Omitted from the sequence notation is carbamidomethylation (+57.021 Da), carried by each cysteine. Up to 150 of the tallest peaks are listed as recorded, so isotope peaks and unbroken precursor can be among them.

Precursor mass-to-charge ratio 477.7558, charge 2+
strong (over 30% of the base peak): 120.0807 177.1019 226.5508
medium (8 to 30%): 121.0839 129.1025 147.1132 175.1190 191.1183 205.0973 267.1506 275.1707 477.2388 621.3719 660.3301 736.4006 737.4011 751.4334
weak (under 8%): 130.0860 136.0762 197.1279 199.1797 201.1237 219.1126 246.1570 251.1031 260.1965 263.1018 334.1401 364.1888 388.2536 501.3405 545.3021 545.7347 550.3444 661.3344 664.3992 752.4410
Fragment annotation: 175.1190: y1; 621.3719: y5; 736.4006: y6; 219.1126: b2; 334.1401: b3; 191.1183: a2; 263.1018: int. FD; 120.0807: imm(F); 136.0762: imm(Y); 121.0839: imm(F) 13C; 737.4011: y6 13C
Peptide: AFDALYVR
Estimated confidence: 95%
Could also be: -
Modified residues: none
Molecular formula: C45H67N11O12
Theoretical neutral mass: 953.4971 Da
Error: -0.0 ppm
Bond coverage: 3 of 7
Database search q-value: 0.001
Protein: Meiotically up-regulated protein Msb1/Mug8 domain-containing protein (FOMPIDRAFT_1060869, S8E7G0)
Protein positions: 388-395
Order not fixed by the main ion series: A1-F2, A4-V7
Further peaks fit a co-eluting peptide: GFSYIIGAK, 2+, precursor 478.27. Ions: 147.1132: y1; 205.0973: b2; 275.1707: y3; 388.2536: y4; 501.3405: y5; 664.3992: y6; 751.4334: y7

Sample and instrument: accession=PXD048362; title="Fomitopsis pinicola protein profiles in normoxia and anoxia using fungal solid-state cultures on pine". The biological source of the sample is Fomitopsis pinicola. Proteins were digested with trypsin. MS instrument: Orbitrap Exploris 480.